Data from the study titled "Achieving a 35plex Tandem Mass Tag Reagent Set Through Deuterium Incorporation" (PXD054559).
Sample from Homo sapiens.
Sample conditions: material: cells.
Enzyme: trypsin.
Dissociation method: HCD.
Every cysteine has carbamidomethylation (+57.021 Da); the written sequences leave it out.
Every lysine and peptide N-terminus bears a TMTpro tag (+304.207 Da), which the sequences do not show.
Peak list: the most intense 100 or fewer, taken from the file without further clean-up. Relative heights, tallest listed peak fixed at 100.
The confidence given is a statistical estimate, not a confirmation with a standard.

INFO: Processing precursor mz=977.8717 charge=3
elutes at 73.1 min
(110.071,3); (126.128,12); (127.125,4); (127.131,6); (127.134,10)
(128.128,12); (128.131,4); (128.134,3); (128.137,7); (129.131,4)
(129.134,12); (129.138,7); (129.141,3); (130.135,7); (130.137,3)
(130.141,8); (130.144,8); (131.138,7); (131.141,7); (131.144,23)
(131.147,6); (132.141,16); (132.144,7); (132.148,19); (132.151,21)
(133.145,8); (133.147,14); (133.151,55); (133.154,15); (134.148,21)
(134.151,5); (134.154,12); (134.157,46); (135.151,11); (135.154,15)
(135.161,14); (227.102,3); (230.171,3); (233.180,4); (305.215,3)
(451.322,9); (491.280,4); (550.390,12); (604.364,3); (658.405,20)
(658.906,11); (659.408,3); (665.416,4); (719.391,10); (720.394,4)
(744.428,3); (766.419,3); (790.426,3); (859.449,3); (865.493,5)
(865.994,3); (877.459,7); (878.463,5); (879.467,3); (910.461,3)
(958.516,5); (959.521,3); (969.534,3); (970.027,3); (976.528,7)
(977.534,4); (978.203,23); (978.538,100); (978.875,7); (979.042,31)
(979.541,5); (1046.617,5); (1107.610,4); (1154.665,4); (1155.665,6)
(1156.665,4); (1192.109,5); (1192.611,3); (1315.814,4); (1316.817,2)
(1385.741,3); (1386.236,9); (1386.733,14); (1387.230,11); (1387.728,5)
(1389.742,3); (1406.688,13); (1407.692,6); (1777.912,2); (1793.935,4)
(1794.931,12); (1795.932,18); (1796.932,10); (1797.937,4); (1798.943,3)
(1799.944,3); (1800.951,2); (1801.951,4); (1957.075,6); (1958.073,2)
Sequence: GEIDASVPELEGDLRGPQVDVK
P(correct): 0.99
Molecular formula: C115[13C]14H213N29[15N]4O43 | Theoretical neutral mass: 2930.5846 Da | Share of listed intensity explained: 62% | Cleavages seen: 12 of 21 | Measured neutral mass: 2930.593 Da | Order not fixed by the main ion series: G1-E2, V7-E9, L10-E11, G12-D13, L14-R15, G16-V19
Peak annotations: reporter ion = 126.128; reporter ion = 127.125; reporter ion = 127.131; reporter ion = 127.134; reporter ion = 128.128; reporter ion = 128.131; reporter ion = 128.134; reporter ion = 128.137; reporter ion = 129.131; reporter ion = 129.134; reporter ion = 129.138; reporter ion = 129.141; reporter ion = 130.135; reporter ion = 130.137; reporter ion = 130.141; reporter ion = 130.144; reporter ion = 131.138; reporter ion = 131.141; reporter ion = 131.144; reporter ion = 131.147; reporter ion = 132.141; reporter ion = 132.144; reporter ion = 132.148; reporter ion = 132.151; reporter ion = 133.145; reporter ion = 133.147; reporter ion = 133.151; reporter ion = 133.154; reporter ion = 134.148; reporter ion = 134.151; reporter ion = 134.154; reporter ion = 134.157; reporter ion = 135.151; reporter ion = 135.154; reporter ion = 135.161; internal PE = 227.102; intact tag = 305.215; y1 = 451.322; b2 = 491.280; y2 = 550.390; b3 = 604.364; y9^2 = 658.405; y9^2 13C = 658.906; y9^2 13C2 = 659.408; y3 = 665.416; b4 = 719.391; b4 13C = 720.394; y11^2 = 744.428; b5 = 790.426; b6-18 = 859.449; y13^2 = 865.493; y13^2 13C = 865.994; b6 = 877.459; b6 13C = 878.463; b6 13C2 = 879.467; b7-18 = 958.516; b7-18 13C = 959.521; y15-18^2 = 969.534; y15-18^2 13C = 970.027; y7 = 1046.617; y9 = 1315.814; y9 13C = 1316.817